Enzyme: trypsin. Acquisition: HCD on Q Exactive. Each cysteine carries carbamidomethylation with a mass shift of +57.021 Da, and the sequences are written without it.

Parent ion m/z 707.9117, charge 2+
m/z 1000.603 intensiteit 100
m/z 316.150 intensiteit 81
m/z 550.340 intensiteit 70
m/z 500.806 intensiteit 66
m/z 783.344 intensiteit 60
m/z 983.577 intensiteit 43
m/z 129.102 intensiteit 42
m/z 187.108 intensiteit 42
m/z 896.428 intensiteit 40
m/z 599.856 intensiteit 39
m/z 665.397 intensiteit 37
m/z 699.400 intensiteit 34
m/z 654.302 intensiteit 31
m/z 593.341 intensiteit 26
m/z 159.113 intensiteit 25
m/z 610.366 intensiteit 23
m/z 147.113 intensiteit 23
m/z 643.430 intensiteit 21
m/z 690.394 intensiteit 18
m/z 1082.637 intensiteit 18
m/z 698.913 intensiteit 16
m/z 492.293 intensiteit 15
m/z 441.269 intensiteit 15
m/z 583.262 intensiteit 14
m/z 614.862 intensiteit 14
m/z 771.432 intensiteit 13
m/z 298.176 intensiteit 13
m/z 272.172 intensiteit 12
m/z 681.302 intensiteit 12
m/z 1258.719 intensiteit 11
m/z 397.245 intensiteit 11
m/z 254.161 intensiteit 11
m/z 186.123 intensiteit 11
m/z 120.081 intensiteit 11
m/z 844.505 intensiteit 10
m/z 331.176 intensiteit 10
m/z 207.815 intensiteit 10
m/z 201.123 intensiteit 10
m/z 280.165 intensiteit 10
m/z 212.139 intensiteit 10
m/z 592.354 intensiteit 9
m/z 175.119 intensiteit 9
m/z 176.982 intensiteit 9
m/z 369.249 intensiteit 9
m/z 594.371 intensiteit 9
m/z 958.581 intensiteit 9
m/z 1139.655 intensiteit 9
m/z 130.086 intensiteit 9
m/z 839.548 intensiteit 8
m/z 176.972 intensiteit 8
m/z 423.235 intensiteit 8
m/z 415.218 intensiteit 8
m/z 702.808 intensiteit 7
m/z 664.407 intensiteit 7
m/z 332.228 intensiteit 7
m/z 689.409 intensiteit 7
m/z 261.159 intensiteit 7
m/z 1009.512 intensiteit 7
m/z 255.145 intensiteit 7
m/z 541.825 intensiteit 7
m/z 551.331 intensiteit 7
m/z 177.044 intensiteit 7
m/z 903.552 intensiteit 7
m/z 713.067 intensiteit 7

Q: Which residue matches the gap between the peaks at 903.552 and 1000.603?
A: The two peaks differ by 97.051; this matches proline (P), residue mass 97.053.

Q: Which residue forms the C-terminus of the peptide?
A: R = arginine.

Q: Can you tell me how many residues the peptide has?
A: Peptide length = 12 residues.

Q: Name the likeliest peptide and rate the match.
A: SVEVPSFLKRPR
Confidence in the match: 99%
Not ruled out: -

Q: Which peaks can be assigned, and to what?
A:
175.12 y1
272.17 y2
903.55 y7
1000.60 y8
500.81 y8^2
550.34 y9^2
614.86 y10^2
187.11 b2
316.15 b3
415.22 b4
254.16 y2-18
255.15 y2-17
983.58 y8-17
492.29 y8-17^2
1082.64 y9-17
541.83 y9-17^2
159.11 a2
699.40 parent-17^2
261.16 internal FL
120.08 immonium F

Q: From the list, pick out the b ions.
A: b2, b3 and b4.

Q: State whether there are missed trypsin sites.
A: 1, located after K9.

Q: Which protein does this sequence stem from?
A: Isoform 10 of Sorbin and SH3 domain-containing protein 2 (SORBS2, O94875-10), residues 88 to 99.